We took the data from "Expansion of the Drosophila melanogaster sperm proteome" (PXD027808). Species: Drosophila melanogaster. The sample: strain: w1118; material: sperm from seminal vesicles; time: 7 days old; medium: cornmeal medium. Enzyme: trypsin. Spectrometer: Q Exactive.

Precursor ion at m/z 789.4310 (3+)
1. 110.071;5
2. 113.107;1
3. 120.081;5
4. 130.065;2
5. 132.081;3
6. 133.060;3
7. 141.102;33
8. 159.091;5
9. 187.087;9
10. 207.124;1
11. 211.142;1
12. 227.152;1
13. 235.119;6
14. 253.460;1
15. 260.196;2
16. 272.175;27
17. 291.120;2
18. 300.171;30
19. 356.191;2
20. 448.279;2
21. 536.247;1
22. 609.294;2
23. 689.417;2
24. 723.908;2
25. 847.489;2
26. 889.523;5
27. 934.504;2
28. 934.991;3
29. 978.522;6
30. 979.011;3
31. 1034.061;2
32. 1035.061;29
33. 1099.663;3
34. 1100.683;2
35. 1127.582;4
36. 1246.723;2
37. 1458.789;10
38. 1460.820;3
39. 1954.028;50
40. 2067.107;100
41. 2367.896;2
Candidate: LWLSSSPHPDFPISILQTSIK
Certainty: 0.90
Modified residues: none | Formula: C111H172N26O31 | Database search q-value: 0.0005
Annotated peaks: y(19) at 2067.107, y(18) at 1954.028, b(2) at 300.171, a(2) at 272.175, internal PH at 235.119, y(8) at 889.523, imm(H) at 110.071, imm(W) at 159.091, imm(F) at 120.081, y(10) at 1099.663, y(4) at 448.279, y(19)^2 at 1034.061, y(11) at 1246.723, y(2) at 260.196, y(6) at 689.417, internal PH-CO at 207.124, internal PI at 211.142